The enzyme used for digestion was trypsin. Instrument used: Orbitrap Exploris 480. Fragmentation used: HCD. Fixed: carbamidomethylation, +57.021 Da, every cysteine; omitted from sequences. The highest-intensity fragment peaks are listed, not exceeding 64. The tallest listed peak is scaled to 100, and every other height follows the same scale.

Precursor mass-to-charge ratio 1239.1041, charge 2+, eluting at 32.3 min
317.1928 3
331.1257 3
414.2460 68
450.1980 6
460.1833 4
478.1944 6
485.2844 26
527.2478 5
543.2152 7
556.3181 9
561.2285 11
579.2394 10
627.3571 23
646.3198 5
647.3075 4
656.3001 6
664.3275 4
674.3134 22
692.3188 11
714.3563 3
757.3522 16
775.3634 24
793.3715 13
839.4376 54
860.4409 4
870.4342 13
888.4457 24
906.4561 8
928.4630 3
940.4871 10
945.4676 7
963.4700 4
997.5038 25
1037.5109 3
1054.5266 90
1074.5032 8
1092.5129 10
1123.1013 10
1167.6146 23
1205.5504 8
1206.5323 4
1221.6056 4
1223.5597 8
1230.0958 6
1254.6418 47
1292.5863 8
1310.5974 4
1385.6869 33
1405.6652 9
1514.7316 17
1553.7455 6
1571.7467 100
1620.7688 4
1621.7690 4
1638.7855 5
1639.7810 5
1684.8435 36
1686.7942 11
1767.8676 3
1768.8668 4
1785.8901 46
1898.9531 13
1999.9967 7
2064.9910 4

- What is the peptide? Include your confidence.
  SGEGFTLTLGEMSIGGTPDAAAPAAR
How sure: very strong, 99%
Also possible: n/a

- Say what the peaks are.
  317.1928: y3
331.1257: b4
414.2460: y4
450.1980: a5
460.1833: b5-H2O
478.1944: b5
485.2844: y5
556.3181: y6
561.2285: b6-H2O
579.2394: b6
627.3571: y7
664.3275: a7
674.3134: b7-H2O
692.3188: b7
775.3634: b8-H2O
793.3715: b8
839.4376: y9
888.4457: b9-H2O
906.4561: b9
940.4871: y10
945.4676: b10-H2O
963.4700: b10
997.5038: y11
1037.5109: y12-NH3
1054.5266: y12
1074.5032: b11-H2O
1092.5129: b11
1167.6146: y13
1205.5504: b12-H2O
1223.5597: b12
1230.0958: parent-H2O^2+
1254.6418: y14
1292.5863: b13-H2O
1310.5974: b13
1385.6869: y15
1405.6652: b14-H2O
1514.7316: y16
1553.7455: y17-H2O
1571.7467: y17
1620.7688: b17-H2O
1621.7690: b17-H2O isotope
1638.7855: b17
1639.7810: b17 isotope
1684.8435: y18
1767.8676: y19-H2O
1768.8668: y19-NH3
1785.8901: y19
1898.9531: y20
1999.9967: y21